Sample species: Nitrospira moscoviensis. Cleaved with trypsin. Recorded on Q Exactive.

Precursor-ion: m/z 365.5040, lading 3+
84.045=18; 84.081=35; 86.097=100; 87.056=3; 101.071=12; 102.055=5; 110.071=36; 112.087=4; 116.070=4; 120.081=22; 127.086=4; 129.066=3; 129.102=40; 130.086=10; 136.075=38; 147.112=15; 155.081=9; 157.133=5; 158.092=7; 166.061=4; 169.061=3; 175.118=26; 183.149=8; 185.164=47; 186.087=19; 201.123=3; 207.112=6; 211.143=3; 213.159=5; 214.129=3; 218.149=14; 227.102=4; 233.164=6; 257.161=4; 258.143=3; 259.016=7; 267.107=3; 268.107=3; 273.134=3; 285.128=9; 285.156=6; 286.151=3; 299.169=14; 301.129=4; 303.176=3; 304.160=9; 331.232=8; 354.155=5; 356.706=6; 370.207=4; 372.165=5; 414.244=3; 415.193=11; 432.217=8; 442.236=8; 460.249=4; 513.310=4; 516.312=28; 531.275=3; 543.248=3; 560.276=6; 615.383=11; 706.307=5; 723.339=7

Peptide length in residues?
Peptide length = 9 residues.

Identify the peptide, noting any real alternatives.
SFHYGAQER
Est. probability: 0.99

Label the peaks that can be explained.
imm(E-H2O) at 84.045; imm(Q) at 101.071; imm(E) at 102.055; imm(H) at 110.071; imm(R-NH3) at 112.087; imm(F) at 120.081; imm(Y) at 136.075; y1-NH3 at 158.092; y1 at 175.118; a2 at 207.112; y2-H2O at 286.151; y2 at 304.160; b3-H2O at 354.155; b3 at 372.165; y3-NH3 at 415.193; y3 at 432.217; y5-NH3 at 543.248; y5 at 560.276; y6-NH3 at 706.307; y6 at 723.339

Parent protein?
DUF5666 domain-containing protein (NITMOv2_4586, A0A0K2GJD1), residues 148 to 156.

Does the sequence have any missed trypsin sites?
No site was missed.

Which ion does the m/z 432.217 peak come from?
Peak m/z 432.217 -> y3: the last 3 residues (QER), charge 1+.

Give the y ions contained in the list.
y1, y2, y3, y5 and y6.